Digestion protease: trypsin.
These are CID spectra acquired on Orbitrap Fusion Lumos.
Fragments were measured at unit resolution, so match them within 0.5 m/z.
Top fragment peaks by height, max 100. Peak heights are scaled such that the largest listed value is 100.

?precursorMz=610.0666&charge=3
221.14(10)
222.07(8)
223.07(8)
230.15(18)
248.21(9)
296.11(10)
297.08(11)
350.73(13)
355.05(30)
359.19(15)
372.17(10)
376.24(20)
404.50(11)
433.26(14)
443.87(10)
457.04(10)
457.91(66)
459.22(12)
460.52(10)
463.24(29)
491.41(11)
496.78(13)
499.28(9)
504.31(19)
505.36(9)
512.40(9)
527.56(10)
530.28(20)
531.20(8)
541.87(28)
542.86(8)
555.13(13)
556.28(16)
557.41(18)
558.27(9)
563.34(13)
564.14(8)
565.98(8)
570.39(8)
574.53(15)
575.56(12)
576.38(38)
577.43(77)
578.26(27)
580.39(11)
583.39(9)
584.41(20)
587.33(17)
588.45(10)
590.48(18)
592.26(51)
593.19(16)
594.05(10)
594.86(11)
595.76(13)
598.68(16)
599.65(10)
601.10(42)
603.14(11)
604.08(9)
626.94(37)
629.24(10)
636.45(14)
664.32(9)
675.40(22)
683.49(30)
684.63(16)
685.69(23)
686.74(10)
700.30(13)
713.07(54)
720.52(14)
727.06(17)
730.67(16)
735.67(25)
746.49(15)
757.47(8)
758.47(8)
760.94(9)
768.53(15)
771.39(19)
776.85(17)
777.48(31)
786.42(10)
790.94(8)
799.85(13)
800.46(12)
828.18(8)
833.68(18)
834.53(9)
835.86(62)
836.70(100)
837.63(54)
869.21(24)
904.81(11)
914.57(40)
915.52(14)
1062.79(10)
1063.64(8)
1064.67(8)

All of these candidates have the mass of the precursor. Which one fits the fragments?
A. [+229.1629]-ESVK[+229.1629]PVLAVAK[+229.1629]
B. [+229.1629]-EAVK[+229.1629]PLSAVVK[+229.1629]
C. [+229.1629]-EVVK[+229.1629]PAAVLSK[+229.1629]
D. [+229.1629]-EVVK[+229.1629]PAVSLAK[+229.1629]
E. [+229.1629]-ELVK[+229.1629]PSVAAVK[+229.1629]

C - [+229.1629]-EVVK[+229.1629]PAAVLSK[+229.1629]. Matching b and y ions: 5 for A, 8 for B, 17 for C, 11 for D and 5 for E.

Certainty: 99%
Interpreted peaks:
  376.24 y1 +K[+229.1629]
  463.24 y2 +S
  576.38 y3 +L
  675.40 y4 +V
  746.49 y5 +A
  636.45 y8^2 +K[+229.1629]PA
  735.67 y10^2 +VV
  359.19 b1 +[+229.1629]-E
  557.41 b3 +VV
  541.87 b6^2 +K[+229.1629]PA
  577.43 b7^2 +A
  626.94 b8^2 +V
  683.49 b9^2 +L
  1064.67 b6-H2O
  457.91 y7^2 or b4^2
  914.57 y7 or b4